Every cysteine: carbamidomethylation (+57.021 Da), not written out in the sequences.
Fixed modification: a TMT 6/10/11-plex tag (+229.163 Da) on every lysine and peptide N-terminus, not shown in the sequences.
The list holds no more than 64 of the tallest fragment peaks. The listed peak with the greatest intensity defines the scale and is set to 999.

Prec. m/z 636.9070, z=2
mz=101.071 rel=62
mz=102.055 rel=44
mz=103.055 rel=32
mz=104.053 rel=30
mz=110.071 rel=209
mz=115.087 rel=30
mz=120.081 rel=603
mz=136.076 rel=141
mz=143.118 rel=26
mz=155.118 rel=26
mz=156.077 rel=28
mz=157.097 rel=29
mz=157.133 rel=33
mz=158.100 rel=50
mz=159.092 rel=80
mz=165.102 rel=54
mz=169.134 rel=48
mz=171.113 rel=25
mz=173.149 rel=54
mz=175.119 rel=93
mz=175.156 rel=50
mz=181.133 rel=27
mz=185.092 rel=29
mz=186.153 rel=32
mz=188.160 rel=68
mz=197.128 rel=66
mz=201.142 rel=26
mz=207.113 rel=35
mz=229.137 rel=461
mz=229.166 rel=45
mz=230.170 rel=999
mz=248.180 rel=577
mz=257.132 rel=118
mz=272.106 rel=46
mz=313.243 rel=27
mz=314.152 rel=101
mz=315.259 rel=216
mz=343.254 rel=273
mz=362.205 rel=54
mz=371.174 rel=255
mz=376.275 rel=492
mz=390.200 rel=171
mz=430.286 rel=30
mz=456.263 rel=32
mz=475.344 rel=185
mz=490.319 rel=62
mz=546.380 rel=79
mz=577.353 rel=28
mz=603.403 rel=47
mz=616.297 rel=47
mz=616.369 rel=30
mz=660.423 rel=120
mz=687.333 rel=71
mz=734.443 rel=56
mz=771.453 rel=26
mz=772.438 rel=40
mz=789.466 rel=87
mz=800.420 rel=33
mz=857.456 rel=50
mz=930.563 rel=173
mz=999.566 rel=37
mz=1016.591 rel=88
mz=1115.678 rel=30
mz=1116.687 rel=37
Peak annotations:
intact tag 230.170
y1 376.275
b1 343.254
a1 315.259
y6 930.563
y2 490.319
y4 734.443
y3 603.403
M immonium 104.053
Best candidate: LPVMLNK
How sure: 98%
PTMs: only the fixed ones
Molecular formula: C53[13C]8H107N11[15N]2O13S
Explained intensity: 32%
Taxon: Oreochromis niloticus
Observed mass: 1271.799 Da
Residues whose order the peaks leave open: P2-V3

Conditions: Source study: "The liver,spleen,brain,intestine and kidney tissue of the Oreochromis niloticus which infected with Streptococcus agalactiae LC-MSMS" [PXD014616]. The sample comes from Oreochromis niloticus niloticus. Sample details: fraction: 10. Peptides were generated by digestion with trypsin. Fragment spectra were generated by HCD and measured on Q Exactive.